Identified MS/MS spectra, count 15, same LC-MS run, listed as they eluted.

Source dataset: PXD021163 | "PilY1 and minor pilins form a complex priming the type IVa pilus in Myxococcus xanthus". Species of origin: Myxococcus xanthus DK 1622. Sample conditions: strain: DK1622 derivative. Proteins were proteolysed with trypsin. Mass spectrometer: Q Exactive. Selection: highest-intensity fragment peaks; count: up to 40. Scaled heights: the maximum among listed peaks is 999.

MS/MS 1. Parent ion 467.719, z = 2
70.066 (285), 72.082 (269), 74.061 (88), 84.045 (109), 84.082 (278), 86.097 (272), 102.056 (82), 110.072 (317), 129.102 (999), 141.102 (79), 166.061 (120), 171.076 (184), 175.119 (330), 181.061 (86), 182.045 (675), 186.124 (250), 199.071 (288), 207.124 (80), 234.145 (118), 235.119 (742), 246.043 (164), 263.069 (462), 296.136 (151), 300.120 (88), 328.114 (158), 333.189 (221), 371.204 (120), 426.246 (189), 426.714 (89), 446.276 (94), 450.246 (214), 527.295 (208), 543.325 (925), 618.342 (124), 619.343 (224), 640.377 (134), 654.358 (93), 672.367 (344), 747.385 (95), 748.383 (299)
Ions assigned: P immonium (70.066) | T immonium (74.061) | E-H2O immonium (84.045) | L/I immonium (86.097) | E immonium (102.056) | y1 (175.119) | b2-CH4SO (199.071) | b2 (263.069) | b3-CH4SO (328.114) | y3 (333.189) | y4 (446.276) | y5 (543.325) | y6-H2O (654.358) | y6 (672.367)
Top candidate: DM[Oxidation]EPIGTR, confident, 99%

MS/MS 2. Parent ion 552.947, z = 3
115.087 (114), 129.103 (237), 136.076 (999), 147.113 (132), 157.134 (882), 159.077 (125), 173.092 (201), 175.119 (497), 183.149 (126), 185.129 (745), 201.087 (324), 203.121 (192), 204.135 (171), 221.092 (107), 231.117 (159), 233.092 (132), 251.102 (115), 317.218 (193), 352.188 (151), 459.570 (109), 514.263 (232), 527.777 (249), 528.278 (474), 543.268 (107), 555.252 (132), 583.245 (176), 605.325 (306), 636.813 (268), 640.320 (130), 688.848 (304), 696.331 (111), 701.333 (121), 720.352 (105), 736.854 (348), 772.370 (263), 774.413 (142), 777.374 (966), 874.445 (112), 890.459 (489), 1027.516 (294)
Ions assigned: a2 (157.134) | SA internal (159.077) | AE-CO internal (173.092) | y1 (175.119) | b2 (185.129) | AE internal (201.087) | y9(2+) (514.263) | y5 (605.325) | y12(2+) (636.813) | y13(2+) (701.333) | y6 (720.352) | y14(2+) (736.854) | y15(2+) (772.370) | y7 (777.374) | y8 (890.459) | y9 (1027.516)
Top candidate: LAAESSAHIGDLTSER, confident, 99%

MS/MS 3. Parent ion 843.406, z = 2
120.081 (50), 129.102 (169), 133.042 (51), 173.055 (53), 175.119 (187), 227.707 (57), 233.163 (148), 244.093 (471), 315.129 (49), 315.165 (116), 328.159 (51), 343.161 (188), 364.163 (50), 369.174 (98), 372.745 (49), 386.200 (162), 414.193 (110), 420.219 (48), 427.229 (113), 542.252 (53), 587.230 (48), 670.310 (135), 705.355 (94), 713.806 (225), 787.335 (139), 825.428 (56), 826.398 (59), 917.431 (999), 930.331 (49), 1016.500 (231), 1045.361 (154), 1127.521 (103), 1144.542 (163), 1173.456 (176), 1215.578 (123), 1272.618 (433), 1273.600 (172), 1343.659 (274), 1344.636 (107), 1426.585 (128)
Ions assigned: b2 (173.055) | y1 (175.119) | b3 (244.093) | a4 (315.165) | AGAQ internal (328.159) | b4 (343.161) | a5 (386.200) | b5 (414.193) | y4 (420.219) | b7 (542.252) | b8 (670.310) | y7 (705.355) | y9 (917.431) | y10 (1016.500) | y11-NH3 (1127.521) | y11 (1144.542) | y12 (1215.578) | y13 (1272.618) | y14 (1343.659)
Top candidate: DGAVAGAQVPDEGVSASR, confident, 99%

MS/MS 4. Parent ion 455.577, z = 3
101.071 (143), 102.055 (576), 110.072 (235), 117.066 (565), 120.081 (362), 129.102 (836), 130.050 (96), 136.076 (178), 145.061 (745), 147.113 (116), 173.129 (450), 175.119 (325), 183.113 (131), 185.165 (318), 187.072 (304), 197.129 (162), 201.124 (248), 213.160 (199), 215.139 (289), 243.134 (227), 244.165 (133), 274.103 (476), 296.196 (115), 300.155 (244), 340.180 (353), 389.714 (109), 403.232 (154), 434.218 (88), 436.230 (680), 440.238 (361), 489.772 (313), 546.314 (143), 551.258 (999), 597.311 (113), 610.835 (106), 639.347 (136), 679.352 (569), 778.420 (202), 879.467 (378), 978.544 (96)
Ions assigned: E immonium (102.055) | a2 (117.066) | F immonium (120.081) | b2 (145.061) | VT-CO internal (173.129) | y1 (175.119) | VT-H2O internal (183.113) | LV-CO internal (185.165) | GE internal (187.072) | VT internal (201.124) | LV internal (213.160) | EL-CO internal (215.139) | EL internal (243.134) | b3 (274.103) | GEL internal (300.155) | y6(2+) (340.180) | y7(2+) (389.714) | y4 (436.230) | y8(2+) (440.238) | y9(2+) (489.772) | y10(2+) (546.314) | y5 (551.258) | y11(2+) (610.835) | y12(2+) (639.347) | y6 (679.352) | y7 (778.420) | y8 (879.467) | y9 (978.544)
Top candidate: SGELVTVKDGFGR, confident, 99%

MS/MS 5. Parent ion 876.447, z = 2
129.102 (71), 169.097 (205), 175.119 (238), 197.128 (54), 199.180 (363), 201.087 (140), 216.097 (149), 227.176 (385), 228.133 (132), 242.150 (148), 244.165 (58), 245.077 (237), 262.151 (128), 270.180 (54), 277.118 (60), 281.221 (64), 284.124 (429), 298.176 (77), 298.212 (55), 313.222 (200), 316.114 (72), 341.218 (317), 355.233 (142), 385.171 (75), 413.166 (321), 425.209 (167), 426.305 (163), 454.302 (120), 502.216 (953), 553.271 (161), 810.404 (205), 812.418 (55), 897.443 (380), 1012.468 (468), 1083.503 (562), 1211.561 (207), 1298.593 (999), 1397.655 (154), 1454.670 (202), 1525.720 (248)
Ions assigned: y1 (175.119) | a2 (199.180) | SQ internal (216.097) | b2 (227.176) | VQ internal (228.133) | LAG internal (242.150) | y2 (262.151) | b3 (298.212) | LAGV internal (341.218) | b4 (355.233) | y3 (425.209) | a5 (426.305) | b5 (454.302) | y4 (553.271) | y7 (810.404) | y8 (897.443) | y9 (1012.468) | y10 (1083.503) | y11 (1211.561) | y12 (1298.593) | y13 (1397.655) | y14 (1454.670) | y15 (1525.720)
Top candidate: ILAGVSQADSGTVQYSR, confident, 99%

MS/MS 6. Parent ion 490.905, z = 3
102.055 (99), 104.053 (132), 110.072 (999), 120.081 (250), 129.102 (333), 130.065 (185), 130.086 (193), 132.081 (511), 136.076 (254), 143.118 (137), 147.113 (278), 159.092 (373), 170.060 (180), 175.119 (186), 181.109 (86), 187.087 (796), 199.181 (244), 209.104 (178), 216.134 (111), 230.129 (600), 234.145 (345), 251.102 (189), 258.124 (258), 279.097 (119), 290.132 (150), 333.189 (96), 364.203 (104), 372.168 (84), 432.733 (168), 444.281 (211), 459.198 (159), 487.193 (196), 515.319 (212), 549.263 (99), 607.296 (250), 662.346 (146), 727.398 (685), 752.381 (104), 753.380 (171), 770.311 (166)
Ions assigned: H immonium (110.072) | y1-H2O (129.102) | y1-NH3 (130.086) | Y immonium (136.076) | y1 (147.113) | W immonium (159.092) | AH-CO internal (181.109) | AH internal (209.104) | y2-H2O (216.134) | a2 (230.129) | y2 (234.145) | DY-CO internal (251.102) | b2 (258.124) | DY internal (279.097) | y7(2+) (364.203) | YAH internal (372.168) | y8(2+) (432.733) | y4 (444.281) | DYAH internal (487.193) | y5 (515.319) | y11(2+) (607.296) | y7 (727.398)
Top candidate: AWDYAHPDAPLSK, confident, 99%

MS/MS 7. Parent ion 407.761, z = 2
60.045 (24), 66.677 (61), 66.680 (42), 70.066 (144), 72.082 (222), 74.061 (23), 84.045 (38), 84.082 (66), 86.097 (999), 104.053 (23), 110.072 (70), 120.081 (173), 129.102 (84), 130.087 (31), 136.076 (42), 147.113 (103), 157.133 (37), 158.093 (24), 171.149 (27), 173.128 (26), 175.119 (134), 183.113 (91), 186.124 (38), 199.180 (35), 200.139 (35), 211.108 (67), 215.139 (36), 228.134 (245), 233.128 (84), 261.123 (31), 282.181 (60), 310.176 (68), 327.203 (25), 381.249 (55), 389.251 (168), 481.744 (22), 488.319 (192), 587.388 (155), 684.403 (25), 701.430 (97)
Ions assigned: V immonium (72.082) | T immonium (74.061) | L/I immonium (86.097) | y1-NH3 (158.093) | y1 (175.119) | a2 (200.139) | b2-NH3 (211.108) | TL internal (215.139) | b2 (228.134) | b3-NH3 (310.176) | b3 (327.203) | y3 (389.251) | y4 (488.319) | y5 (587.388) | y6-NH3 (684.403) | y6 (701.430)
Top candidate: LNVVTLR, confident, 98%

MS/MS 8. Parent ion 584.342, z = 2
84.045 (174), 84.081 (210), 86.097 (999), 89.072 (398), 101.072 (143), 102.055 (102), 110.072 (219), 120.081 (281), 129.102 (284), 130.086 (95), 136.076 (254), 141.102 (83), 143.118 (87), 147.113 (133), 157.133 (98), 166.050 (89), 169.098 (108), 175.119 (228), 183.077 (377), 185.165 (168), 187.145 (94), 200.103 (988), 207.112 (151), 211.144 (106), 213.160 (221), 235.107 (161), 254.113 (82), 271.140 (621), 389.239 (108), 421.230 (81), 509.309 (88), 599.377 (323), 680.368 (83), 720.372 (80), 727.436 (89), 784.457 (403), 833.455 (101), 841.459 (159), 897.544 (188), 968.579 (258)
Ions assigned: E-H2O immonium (84.045) | K-NH3 immonium (84.081) | L/I immonium (86.097) | Q immonium (101.072) | E immonium (102.055) | y1-H2O (129.102) | y1-NH3 (130.086) | AP-CO internal (141.102) | y1 (147.113) | AP internal (169.098) | b2-NH3 (183.077) | b2 (200.103) | PL internal (211.144) | b3-NH3 (254.113) | b3 (271.140) | y3 (389.239) | y5 (599.377) | y7 (727.436) | y8 (784.457) | y9 (897.544) | y10 (968.579)
Top candidate: AQALGGAPLLEK, confident, 99%

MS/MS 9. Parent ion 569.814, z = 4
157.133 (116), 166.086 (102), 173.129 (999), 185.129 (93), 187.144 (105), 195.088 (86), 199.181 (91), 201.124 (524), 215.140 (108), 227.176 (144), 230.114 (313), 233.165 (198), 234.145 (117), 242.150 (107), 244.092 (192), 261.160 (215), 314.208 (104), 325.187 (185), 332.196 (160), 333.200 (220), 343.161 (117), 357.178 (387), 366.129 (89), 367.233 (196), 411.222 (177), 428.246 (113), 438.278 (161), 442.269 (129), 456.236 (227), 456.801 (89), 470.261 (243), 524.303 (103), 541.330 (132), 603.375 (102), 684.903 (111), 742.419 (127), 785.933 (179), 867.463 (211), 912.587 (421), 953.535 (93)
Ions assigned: a2 (173.129) | b2 (201.124) | y2 (234.145) | b3 (314.208) | YSD internal (366.129) | y8(2+) (456.801) | y11(2+) (603.375) | y12(2+) (684.903) | y13(2+) (742.419) | y14(2+) (785.933) | y15(2+) (867.463) | y8 (912.587)
Top candidate: SLITQYSDYVGHPIKLQVSK, fairly confident, 90%

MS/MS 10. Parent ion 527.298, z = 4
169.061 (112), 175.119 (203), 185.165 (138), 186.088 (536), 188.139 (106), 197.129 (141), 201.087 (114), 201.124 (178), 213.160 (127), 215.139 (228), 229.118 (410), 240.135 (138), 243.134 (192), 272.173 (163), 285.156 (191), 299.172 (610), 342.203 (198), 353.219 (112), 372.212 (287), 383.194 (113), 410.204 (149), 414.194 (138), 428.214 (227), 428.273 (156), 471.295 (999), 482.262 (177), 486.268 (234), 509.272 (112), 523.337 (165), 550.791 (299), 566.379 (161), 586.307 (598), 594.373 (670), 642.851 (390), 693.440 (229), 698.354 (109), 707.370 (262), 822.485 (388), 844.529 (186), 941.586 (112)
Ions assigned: y1 (175.119) | PV internal (197.129) | AE internal (201.087) | LS internal (201.124) | EL-CO internal (215.139) | VE internal (229.118) | EL internal (243.134) | y2 (272.173) | VEL internal (342.203) | y6(2+) (372.212) | y3 (428.273) | y8(2+) (486.268) | b5 (523.337) | y9(2+) (550.791) | a6 (566.379) | y10(2+) (586.307) | b6 (594.373) | y11(2+) (642.851) | b7 (693.440) | y12(2+) (707.370) | b8 (822.485)
Top candidate: VRPVAAVELAELDLSDRPR, confident, 99%

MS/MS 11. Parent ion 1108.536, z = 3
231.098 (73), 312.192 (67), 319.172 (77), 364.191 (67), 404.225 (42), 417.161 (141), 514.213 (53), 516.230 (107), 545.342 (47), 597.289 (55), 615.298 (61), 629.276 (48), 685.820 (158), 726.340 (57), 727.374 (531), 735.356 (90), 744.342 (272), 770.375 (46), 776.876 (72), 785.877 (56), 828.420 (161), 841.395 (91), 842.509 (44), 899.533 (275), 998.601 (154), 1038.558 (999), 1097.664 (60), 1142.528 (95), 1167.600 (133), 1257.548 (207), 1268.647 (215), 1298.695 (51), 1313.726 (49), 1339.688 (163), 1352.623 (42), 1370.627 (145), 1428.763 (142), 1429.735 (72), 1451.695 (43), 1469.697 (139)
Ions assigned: TE internal (231.098) | PIT internal (312.192) | y7(2+) (364.191) | y4 (404.225) | TEAD internal (417.161) | PTEAD internal (514.213) | b5 (516.230) | b6-H2O (597.289) | b6 (615.298) | y7 (727.374) | b7 (744.342) | y8 (828.420) | b8 (841.395) | y10 (1038.558) | b11 (1142.528) | y11 (1167.600) | b12 (1257.548) | y12 (1268.647) | y13 (1339.688) | b13-H2O (1352.623) | b13 (1370.627) | b14-H2O (1451.695) | b14 (1469.697)
Top candidate: TPTESVEPTEADIVTEADVATEPITPPESAAR, fairly confident, 90%

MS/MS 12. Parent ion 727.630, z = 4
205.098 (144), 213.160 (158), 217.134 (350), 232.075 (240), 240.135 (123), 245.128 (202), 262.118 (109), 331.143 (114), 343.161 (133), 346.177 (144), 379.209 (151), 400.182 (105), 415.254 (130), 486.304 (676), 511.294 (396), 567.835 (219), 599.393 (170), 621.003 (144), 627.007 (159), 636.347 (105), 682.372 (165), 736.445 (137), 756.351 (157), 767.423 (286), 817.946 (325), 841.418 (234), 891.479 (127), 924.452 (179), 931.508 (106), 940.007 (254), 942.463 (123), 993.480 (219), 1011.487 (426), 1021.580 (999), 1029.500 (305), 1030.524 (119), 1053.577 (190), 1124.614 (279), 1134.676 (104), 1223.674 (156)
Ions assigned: b2 (213.160) | PF-CO internal (217.134) | PF internal (245.128) | LND internal (343.161) | PFT internal (346.177) | GLND internal (400.182) | y4 (486.304) | y9(2+) (511.294) | y10(2+) (567.835) | y5 (599.393) | y17(3+) (627.007) | y12(2+) (682.372) | y6 (736.445) | y14(2+) (767.423) | y15(2+) (817.946) | b8 (841.418) | y16(2+) (891.479) | b9-H2O (924.452) | y17(2+) (940.007) | b9 (942.463) | b10-H2O (1011.487) | y9 (1021.580) | b10 (1029.500)
Top candidate: VIFHTAGDTSPFTGLNDLPSTHLPLTR, confident, 99%

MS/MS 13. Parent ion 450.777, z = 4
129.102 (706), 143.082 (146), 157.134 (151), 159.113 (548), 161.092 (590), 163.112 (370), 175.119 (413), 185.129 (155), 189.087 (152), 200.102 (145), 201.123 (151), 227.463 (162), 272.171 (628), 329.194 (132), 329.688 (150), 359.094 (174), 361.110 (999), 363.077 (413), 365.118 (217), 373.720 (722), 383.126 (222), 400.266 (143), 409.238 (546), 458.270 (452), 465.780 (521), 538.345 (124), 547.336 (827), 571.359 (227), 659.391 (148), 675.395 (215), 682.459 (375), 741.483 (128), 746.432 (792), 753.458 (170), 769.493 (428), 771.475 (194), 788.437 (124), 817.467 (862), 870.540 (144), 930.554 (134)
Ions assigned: AA internal (143.082) | LA-CO internal (157.134) | a2 (161.092) | y1 (175.119) | LA internal (185.129) | b2 (189.087) | AQ internal (200.102) | SI internal (201.123) | y2 (272.171) | y5-NH3(2+) (329.688) | y6(2+) (373.720) | y3 (400.266) | y7(2+) (409.238) | b4 (458.270) | y8(2+) (465.780) | y4 (547.336) | b5 (571.359) | y5 (675.395) | y6 (746.432) | b7-H2O (753.458) | b7 (771.475) | y7 (817.467) | b8 (870.540) | y8 (930.554)
Top candidate: TSIRILSVLAAQFKPR, confident, 99%

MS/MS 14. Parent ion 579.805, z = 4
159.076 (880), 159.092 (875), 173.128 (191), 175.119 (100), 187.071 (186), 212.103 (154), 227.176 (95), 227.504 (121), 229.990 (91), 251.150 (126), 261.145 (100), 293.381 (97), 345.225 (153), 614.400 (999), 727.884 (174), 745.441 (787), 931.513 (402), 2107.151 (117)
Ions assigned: a2 (159.076) | W immonium (159.092) | y1 (175.119) | b2 (187.071) | PN internal (212.103) | LL internal (227.176) | LH internal (251.150) | y3 (345.225) | y6 (614.400) | y13(2+) (727.884) | y7 (745.441) | y8 (931.513)
Top candidate: DAPNTLLHIDASHWMGLVLGR, fairly confident, 90%

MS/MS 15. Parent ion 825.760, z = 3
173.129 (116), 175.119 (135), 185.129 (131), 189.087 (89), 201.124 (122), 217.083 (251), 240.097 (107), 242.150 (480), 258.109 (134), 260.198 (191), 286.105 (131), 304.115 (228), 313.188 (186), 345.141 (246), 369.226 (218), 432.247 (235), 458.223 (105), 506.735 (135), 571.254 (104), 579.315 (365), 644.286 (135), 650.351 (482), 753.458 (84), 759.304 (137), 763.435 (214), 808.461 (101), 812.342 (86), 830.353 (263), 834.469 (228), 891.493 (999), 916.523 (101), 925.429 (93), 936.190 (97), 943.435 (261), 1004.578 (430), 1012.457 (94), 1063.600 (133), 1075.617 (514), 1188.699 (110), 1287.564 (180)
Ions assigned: LS-CO internal (173.129) | AL internal (185.129) | TD-CO internal (189.087) | LS internal (201.124) | TD internal (217.083) | EQ-H2O internal (240.097) | b2 (242.150) | EQ internal (258.109) | y2 (260.198) | QIA internal (313.188) | QTD internal (345.141) | y4 (432.247) | b4 (458.223) | y5 (579.315) | b6 (644.286) | y6 (650.351) | y7 (763.435) | b8-H2O (812.342) | b8 (830.353) | y8 (834.469) | y9 (891.493) | b9-H2O (925.429) | b9 (943.435) | y10 (1004.578) | b10-H2O (1012.457) | y11 (1075.617) | y12 (1188.699) | b12 (1287.564)
Top candidate: IQTDDADALSEQIALGAIAFGDLK, confident, 99%